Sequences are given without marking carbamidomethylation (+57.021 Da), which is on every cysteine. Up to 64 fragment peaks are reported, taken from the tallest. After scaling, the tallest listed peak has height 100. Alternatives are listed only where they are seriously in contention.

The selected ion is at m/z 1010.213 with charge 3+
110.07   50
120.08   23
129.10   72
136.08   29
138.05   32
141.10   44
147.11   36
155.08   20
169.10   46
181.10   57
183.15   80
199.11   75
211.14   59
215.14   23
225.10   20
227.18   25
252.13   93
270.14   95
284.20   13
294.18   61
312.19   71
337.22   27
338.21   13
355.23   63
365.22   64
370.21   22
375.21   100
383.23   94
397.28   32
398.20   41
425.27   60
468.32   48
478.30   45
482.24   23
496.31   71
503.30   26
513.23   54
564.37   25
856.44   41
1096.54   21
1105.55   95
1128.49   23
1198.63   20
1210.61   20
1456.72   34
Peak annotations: y1 +K at 147.11, y3 +PM at 375.21, y4 +K at 503.30, y7 +HSE at 856.44, y12 at 1456.72, y20++ at 1105.55, y22++ +PL at 1210.61, b2 +AP at 169.10, b3 +T at 270.14, b4 +I at 383.23, b5 +I at 496.31, y1-H2O at 129.10, y20-H2O++ at 1096.54, b3-H2O at 252.13, b4-H2O at 365.22, b5-H2O at 478.30, a2 at 141.10, a4 at 355.23, a5 at 468.32, internal PG at 155.08, internal PT-H2O at 181.10, internal LP-CO at 183.15, internal PT at 199.11, internal LP at 211.14, internal TI at 215.14, internal HS at 225.10, internal II at 227.18, internal PTI-H2O at 294.18, internal PTI at 312.19, internal PGSGV at 398.20, internal PTII at 425.27, internal HSEK at 482.24, internal PGSGVD at 513.23, imm H at 110.07
Sequences that fit:
1. APTIILPLPGSGVDQLCVDILHSEKPMK (prob. 0.90)
Modifications: only the fixed ones
Intensity explained: 88%
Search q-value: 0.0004
Protein match: Inter alpha-trypsin inhibitor, heavy chain 4 (Itih4, F7EYF5)

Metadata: Biological source: Rattus norvegicus. Sample conditions: method: nanoLC-MS/MS, data-dependent acquisition, label-free. The protease used was trypsin.